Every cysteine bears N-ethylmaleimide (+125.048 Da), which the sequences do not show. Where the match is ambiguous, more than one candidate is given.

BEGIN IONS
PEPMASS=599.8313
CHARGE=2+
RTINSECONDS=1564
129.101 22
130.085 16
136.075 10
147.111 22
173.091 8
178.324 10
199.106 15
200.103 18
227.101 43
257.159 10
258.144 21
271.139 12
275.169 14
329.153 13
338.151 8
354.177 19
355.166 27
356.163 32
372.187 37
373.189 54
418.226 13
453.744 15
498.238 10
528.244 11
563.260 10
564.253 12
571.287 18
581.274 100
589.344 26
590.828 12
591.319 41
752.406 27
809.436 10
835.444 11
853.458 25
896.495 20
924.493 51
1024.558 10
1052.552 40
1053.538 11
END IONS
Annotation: 129.101 [y1-H2O], 130.085 [y1-NH3], 136.075 [imm Y], 147.111 [y1], 173.091 [int. TA], 200.103 [int. AQ], 257.159 [y2-H2O], 258.144 [y2-NH3], 275.169 [y2], 418.226 [b7-H2O++], 453.744 [b8-H2O++], 589.344 [b5], 590.828 [precursor-H2O++], 591.319 [precursor-NH3++], 752.406 [b6], 835.444 [b7-H2O], 853.458 [b7], 896.495 [a8], 924.493 [b8], 1024.558 [a9], 1052.552 [b9]
Hits:
1. RVAYVYTAQK, 99%
Mods: none
Calculated mass: 1197.6506 Da
Error: -2.1 ppm
Explained intensity: 49%
Bonds covered: 5 of 9

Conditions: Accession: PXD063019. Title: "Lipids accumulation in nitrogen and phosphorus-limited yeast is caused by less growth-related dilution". Organisms in this study: Yarrowia lipolytica and Rhodotorula toruloides. Experimental condition: strain: IFO0880; material: cells; method: label-free data-dependent acquisition, Orbitrap Fusion Lumos. The proteins underwent trypsin digestion. Acquired with HCD fragmentation.